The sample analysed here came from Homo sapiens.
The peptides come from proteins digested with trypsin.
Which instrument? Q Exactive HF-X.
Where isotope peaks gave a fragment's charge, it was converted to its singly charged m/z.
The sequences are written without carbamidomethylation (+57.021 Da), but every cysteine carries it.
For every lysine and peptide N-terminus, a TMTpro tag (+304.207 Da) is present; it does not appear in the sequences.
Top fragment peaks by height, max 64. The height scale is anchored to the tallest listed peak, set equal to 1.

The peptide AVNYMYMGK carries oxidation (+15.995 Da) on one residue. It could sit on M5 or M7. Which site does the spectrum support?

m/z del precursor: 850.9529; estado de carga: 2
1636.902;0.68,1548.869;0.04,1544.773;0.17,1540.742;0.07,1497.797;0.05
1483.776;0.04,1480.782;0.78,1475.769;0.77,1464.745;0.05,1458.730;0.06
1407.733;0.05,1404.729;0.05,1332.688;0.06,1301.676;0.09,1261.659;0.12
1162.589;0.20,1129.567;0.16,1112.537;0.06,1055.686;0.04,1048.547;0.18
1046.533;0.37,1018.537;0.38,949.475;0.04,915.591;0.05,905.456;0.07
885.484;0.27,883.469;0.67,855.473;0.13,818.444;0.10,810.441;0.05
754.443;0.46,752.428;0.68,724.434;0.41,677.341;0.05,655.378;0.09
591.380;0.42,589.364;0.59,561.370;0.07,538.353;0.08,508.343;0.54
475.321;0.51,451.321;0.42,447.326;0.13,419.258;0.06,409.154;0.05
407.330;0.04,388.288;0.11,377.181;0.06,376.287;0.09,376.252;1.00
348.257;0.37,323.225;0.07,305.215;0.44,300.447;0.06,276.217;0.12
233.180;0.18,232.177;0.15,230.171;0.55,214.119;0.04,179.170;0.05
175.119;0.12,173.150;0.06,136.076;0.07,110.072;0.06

On the basis of y4 at 818.444, b5 at 883.469 and b6 at 1046.533, the site that fits is M7, not M5. The site of modification is M7; the peptide is AVNYMYM(ox)GK.

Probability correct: 0.99
Peak identities: 136.076 = immonium Y, 214.119 = internal-VN, 305.215 = cleaved tag, 348.257 = a1, 376.252 = b1, 377.181 = internal-VNY, 409.154 = internal-NYM, 447.326 = a2, 451.321 = y1, 475.321 = b2, 508.343 = y2, 561.370 = a3, 589.364 = b3, 591.380 = y3-CH4SO, 655.378 = y3, 724.434 = a4, 752.428 = b4, 754.443 = y4-CH4SO, 818.444 = y4, 855.473 = a5, 883.469 = b5, 885.484 = y5-CH4SO, 949.475 = y5, 1018.537 = a6, 1046.533 = b6, 1048.547 = y6-CH4SO, 1112.537 = y6, 1129.567 = b7-CH4SO, 1162.589 = y7-CH4SO, 1261.659 = y8-CH4SO